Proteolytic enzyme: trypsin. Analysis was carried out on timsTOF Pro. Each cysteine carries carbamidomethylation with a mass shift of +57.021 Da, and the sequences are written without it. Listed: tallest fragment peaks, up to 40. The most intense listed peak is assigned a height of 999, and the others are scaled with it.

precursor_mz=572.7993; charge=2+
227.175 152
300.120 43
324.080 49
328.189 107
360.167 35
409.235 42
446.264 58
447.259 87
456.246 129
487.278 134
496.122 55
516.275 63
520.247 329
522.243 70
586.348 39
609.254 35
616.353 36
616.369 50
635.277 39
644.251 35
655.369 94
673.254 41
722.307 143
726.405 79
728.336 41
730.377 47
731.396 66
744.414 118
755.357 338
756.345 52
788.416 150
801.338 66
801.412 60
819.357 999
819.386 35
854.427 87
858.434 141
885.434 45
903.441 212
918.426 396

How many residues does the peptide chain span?
10 amino acid residues.

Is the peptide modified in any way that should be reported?
Yes, it bears oxidation on M8.

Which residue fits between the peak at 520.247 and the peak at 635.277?
Gap: 115.030 | Match: aspartate (D) | Residue mass: 115.027

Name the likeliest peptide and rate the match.
IIVPSDPM[Oxidation]EK, confident

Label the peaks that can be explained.
b2	227.175
internal-PSD	300.120
y4-CH4SO	456.246
y4	520.247
y5	635.277
internal-PSDPM[Oxidation]E	673.254
y6	722.307
y7-CH4SO	755.357
y7-H2O	801.338
y7	819.357
y8-CH4SO	854.427
y8	918.426
Apparently also in the isolation window: HLVHVSAIGADVNSPAK, 3+, precursor 572.31. Ions: b4 487.278, b5 586.348, y7 730.377, b7 744.414, y8 801.412, y9 858.434